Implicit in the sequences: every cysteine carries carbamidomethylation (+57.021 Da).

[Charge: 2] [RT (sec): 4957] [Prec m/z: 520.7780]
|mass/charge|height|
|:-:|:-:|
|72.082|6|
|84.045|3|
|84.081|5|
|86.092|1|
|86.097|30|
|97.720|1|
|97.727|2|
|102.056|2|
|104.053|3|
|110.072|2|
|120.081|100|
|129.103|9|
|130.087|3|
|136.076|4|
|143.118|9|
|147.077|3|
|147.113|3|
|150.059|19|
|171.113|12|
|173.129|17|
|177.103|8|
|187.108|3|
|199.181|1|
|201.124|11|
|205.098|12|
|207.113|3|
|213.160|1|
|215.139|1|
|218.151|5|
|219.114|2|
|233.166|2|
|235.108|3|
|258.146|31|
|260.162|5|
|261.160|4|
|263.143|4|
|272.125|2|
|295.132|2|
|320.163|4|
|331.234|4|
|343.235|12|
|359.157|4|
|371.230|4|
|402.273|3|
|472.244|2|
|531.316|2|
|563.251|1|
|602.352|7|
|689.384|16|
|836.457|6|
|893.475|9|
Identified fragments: 147.113 = y(1) +K, 218.151 = y(2) +A, 331.234 = y(3) +I, 402.273 = y(4) +A, 531.316 = y(5) +E, 602.352 = y(6) +A, 689.384 = y(7) +S, 836.457 = y(8) +F, 893.475 = y(9) +G, 205.098 = b(2) +FG, 129.103 = y(1)-H2O, 130.087 = y(1)-NH3, 201.124 = y(2)-NH3, 177.103 = a(2), 207.113 = int FS-CO, 235.108 = int FS, 272.125 = int AEA, 359.157 = int SAEA, 84.045 = imm(E-H2O), 84.081 = imm(K-NH3), 86.097 = imm(L/I), 102.056 = imm(E), 120.081 = imm(F)
Possible identities:
  FGFSAEAIAK (firm, 99%)
Modified residues: none
Chemical formula: C49H73N11O14
Precursor error: +7.3 ppm
Matched intensity: 61%
Bond coverage: 9 of 9
Protein: Calponin-homology (CH) domain-containing protein (NEMVEDRAFT_v1g200103, A7RPE4)
Residues: 7-16
Species: Nematostella vectensis
Termini: one end was not made by the enzyme
Order not fixed by the main ion series: none

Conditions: The sample comes from Nematostella vectensis. Experimental condition: material: whole polyps (3 females pooled); strain: North Carolina population; treatment: control (20 °C, normal conditions). Cleavage enzyme: trypsin. Fragmentation was carried out by HCD, with Q Exactive as the instrument.